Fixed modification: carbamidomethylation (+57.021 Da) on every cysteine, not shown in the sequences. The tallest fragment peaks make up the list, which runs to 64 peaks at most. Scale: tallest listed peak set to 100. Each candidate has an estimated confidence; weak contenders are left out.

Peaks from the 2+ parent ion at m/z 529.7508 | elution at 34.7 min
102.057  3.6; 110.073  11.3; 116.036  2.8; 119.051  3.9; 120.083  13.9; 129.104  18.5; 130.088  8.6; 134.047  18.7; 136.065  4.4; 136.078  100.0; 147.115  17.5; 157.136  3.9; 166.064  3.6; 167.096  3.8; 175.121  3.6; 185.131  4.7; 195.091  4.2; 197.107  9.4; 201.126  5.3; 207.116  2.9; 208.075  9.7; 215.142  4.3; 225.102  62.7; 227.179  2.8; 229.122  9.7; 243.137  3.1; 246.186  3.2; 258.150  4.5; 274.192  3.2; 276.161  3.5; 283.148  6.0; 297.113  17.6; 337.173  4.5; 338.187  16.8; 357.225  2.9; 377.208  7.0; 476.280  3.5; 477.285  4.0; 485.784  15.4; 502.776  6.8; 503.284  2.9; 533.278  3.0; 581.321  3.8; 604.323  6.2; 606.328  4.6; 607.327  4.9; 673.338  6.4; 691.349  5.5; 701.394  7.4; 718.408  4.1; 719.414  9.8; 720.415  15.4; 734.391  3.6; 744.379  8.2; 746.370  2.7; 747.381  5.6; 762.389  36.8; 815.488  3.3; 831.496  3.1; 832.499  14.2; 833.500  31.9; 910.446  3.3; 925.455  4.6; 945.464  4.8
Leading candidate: KGFAEASAYD
Confidence: 0.75
Other candidates: n/a
Precursor neutral mass: 1057.487 Da
Ion assignments:
y1+ 134.047
y2+ 297.113
b5+ 533.278
b6+ 604.323
b7+ 691.349
b8+ 762.389
b9+ 925.455
y1-H2O+ 116.036
b7-H2O+ 673.338
b7-H2O++ 337.173
b8-H2O+ 744.379
a8+ 734.391
Imm-E 102.057
Imm-F 120.083
Imm-Y 136.078

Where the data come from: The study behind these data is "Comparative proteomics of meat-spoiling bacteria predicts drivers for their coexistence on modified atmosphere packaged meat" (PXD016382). Recorded for this sample: material: bacterial cells; medium: meat simulation medium; time: exponential growth phase. The digest was prepared with trypsin. Which instrument and fragmentation? Q Exactive HF-X and HCD.